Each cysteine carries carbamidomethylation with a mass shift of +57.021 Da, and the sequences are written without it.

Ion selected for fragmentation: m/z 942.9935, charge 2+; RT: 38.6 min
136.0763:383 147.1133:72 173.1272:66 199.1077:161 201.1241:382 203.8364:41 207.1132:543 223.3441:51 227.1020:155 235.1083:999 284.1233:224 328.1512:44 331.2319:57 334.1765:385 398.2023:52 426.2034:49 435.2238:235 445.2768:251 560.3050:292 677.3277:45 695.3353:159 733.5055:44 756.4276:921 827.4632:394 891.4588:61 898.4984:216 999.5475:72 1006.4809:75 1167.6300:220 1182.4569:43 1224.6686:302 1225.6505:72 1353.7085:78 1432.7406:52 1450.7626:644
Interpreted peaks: imm. Y 136.08 | y1 147.11 | VT-CO internal 173.13 | TP internal 199.11 | VT internal 201.12 | a2 207.11 | PE internal 227.10 | b2 235.11 | PEG internal 284.12 | TPE internal 328.15 | y3 331.23 | b3 334.18 | b4 435.22 | y4 445.28 | y5 560.31 | y7 756.43 | y8 827.46 | y9 898.50 | y10 999.55 | y12 1167.63 | y13 1224.67 | y14 1353.71 | y15-H2O 1432.74 | y15 1450.76
Best match: AYVTPEGPATAAPVN[Deamidated]NALK
Match confidence: 0.95
Bond coverage: 14 of 18 | Protein match: Uncharacterized protein (SMACR_05988, A0A8S8ZXA1) | Protein's organism: Sordaria macrospora | Residues the ladder does not order: A1-Y2, P8-A9, P13-V14, A17-L18

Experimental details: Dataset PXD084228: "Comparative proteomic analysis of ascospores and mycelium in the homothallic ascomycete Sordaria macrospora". In terms of species, the sample is from Sordaria macrospora. The sample: genotype: wild type; medium: SWG medium. The digest was prepared with trypsin. The measurements used Q Exactive HF as the mass spectrometer and HCD for fragmentation.